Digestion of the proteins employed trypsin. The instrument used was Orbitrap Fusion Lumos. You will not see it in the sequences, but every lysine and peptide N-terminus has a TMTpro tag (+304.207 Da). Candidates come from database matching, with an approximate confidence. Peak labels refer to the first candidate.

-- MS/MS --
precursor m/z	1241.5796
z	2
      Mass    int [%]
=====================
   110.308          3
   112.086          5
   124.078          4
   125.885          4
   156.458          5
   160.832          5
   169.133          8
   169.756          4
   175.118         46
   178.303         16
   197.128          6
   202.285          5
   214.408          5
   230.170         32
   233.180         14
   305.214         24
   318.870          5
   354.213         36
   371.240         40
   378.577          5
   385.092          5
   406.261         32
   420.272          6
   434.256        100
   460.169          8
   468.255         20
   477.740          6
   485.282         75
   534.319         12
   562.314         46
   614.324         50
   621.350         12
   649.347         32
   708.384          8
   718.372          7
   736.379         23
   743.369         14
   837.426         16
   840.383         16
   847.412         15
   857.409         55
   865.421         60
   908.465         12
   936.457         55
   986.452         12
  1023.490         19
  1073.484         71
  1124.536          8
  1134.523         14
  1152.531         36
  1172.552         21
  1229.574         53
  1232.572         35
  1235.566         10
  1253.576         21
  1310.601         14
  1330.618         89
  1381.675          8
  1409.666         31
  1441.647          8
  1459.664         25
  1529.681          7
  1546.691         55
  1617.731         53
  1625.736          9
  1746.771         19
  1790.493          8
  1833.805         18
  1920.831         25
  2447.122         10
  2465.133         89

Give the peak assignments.
112.09 is immonium R-NH3, 169.13 is int. PV-CO, 175.12 is y1, 197.13 is int. PV, 305.21 is intact tag, 354.21 is y3-NH3, 371.24 is y3, 406.26 is a1, 434.26 is b1, 460.17 is int. SENE, 468.26 is y4-NH3, 485.28 is y4, 534.32 is a2, 562.31 is b2, 614.32 is y5, 621.35 is a3, 649.35 is b3, 708.38 is a4, 718.37 is b4-H2O, 736.38 is b4, 743.37 is y6, 837.43 is a5, 840.38 is y7-NH3, 847.41 is b5-H2O, 857.41 is y7, 865.42 is b5, 908.47 is a6, 936.46 is b6, 986.45 is y8, 1023.49 is b7, 1073.48 is y9, 1124.54 is a8, 1134.52 is b8-H2O, 1152.53 is b8, 1172.55 is y10, 1229.57 is y11, 1232.57 is precursor-H2O(2+), 1235.57 is b9-H2O, 1253.58 is b9, 1310.60 is b10, 1330.62 is y12, 1381.68 is a11, 1409.67 is b11, 1441.65 is y13-H2O, 1459.66 is y13, 1529.68 is y14-NH3, 1546.69 is y14, 1617.73 is y15, 1625.74 is b13, 1746.77 is y16, 1833.81 is y17, 1920.83 is y18

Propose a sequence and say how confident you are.
* EQSSEASETGVSENEENPVR (99%)

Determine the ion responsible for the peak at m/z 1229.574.
m/z 1229.574 is y11: the last 11 residues (GVSENEENPVR), charge 1+.